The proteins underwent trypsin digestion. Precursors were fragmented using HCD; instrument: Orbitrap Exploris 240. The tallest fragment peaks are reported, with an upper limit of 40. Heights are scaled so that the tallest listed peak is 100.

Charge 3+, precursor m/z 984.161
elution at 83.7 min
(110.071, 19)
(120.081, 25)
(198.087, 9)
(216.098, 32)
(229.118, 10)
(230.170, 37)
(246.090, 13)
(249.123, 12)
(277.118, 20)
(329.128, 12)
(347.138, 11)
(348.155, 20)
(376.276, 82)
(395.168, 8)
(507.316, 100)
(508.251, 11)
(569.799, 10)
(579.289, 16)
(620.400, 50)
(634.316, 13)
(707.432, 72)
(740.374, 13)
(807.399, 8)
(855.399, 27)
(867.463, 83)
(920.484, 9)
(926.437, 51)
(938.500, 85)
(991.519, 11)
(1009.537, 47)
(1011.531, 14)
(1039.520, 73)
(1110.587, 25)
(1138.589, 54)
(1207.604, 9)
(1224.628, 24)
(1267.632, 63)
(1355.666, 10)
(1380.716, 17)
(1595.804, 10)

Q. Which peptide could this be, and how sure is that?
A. {"FEALAAHDALVELSGAMNTAAC[Carbamidomethyl]SLMK[TMT6plex]": "99%"}

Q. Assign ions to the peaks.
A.
ion	m/z
y1	376.276
y2	507.316
y3	620.400
y4	707.432
y5	867.463
y6	938.500
y7	1009.537
y8	1110.587
y9	1224.628
y10	1355.666
b2	277.118
b3	348.155
b7	740.374
b8	855.399
b9	926.437
b10	1039.520
b11	1138.589
b11++	569.799
b12	1267.632
b12++	634.316
b13	1380.716
b16	1595.804
y6-H2O	920.484
y7-H2O	991.519
y9-NH3	1207.604
a2	249.123
a10	1011.531
internal-NT-H2O	198.087
internal-NT	216.098
internal-VE	229.118
internal-MN	246.090
internal-MNT-H2O	329.128
internal-MNT	347.138
internal-AAHD	395.168
imm(H)	110.071
imm(F)	120.081
cleaved tag	230.170